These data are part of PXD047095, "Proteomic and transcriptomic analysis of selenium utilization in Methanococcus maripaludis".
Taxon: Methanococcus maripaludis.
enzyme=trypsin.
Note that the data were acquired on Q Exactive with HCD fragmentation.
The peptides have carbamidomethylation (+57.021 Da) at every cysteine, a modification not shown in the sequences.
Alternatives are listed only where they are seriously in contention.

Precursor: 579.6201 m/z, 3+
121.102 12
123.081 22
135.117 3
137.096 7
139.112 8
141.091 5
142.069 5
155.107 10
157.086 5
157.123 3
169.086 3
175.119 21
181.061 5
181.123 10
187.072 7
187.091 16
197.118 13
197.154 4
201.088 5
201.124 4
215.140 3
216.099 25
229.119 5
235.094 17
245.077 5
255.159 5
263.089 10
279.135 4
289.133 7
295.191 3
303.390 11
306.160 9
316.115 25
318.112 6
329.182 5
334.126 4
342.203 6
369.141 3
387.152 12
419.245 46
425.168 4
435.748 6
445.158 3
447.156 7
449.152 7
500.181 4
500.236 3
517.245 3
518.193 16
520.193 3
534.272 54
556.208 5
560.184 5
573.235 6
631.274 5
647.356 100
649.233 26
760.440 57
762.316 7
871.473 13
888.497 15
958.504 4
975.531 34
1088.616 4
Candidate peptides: {"MMADEAISQILDLMR": 0.99}
Elemental formula: C72H125N19O24S3
Theoretical neutral mass: 1735.8307 Da
Error: +4.5 ppm
Share of listed intensity explained: 73%
Protein match: 5,10-methenyltetrahydromethanopterin hydrogenase (hmd, Q6M0Z1)
Species: Methanococcus maripaludis
Measured neutral mass: 1735.838 Da
Residues whose order the peaks leave open: E5-A6
Peaks accounted for: 175.119 y1; 187.072 int(AD); 201.088 int(EA); 201.124 int(IS); 216.099 int(SQ); 229.119 int(LD); 235.094 a2; 245.077 b2-H2O; 263.089 b2; 289.133 y2-NH3; 306.160 y2; 316.115 b3-H2O; 318.112 int(MAD); 329.182 int(ISQ); 334.126 b3; 342.203 int(ILD); 387.152 int(ADEA); 419.245 y3; 435.748 y7-H2O++; 447.156 int(MADE); 449.152 b4; 517.245 y4-NH3; 534.272 y4; 560.184 b5-H2O; 647.356 y5; 649.233 b6; 760.440 y6; 762.316 b7; 871.473 y7-NH3; 888.497 y7; 958.504 y8-NH3; 975.531 y8; 1088.616 y9